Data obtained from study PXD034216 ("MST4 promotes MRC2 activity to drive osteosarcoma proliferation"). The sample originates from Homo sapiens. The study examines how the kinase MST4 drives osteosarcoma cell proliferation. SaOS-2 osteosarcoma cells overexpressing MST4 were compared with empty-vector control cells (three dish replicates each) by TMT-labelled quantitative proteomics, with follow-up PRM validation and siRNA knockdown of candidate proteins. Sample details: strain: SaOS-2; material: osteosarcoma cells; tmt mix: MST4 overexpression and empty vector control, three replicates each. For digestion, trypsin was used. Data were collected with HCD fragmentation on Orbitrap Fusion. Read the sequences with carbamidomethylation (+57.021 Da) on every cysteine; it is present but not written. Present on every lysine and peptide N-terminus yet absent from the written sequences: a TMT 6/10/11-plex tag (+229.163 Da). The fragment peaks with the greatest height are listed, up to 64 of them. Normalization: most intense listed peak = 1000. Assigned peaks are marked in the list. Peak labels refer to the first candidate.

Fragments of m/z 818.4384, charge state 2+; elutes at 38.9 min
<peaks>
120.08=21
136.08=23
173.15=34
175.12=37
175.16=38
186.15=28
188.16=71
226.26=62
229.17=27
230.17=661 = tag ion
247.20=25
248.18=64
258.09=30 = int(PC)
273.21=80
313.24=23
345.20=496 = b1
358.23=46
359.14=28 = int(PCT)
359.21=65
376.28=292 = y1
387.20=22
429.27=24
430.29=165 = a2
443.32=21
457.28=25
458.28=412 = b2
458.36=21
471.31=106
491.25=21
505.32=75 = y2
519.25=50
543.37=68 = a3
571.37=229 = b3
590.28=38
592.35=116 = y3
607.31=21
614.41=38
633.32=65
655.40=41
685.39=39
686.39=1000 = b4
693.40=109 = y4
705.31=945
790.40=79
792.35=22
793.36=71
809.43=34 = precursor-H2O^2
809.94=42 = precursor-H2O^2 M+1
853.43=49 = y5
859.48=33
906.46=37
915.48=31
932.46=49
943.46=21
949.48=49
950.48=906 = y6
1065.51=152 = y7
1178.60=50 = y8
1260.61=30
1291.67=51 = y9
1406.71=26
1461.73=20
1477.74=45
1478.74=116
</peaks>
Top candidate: DLIDPCTSEK, confident, 99%
Molecular formula: C64[13C]8H120N14[15N]2O24S | Mass error: +1.9 ppm | Matched intensity: 64% | Backbone bonds with an ion: 9 of 9 | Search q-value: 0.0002 | From protein: Dystonin (DST, Q03001) | Neutral mass: 1634.862 Da | Residues the ladder does not order: none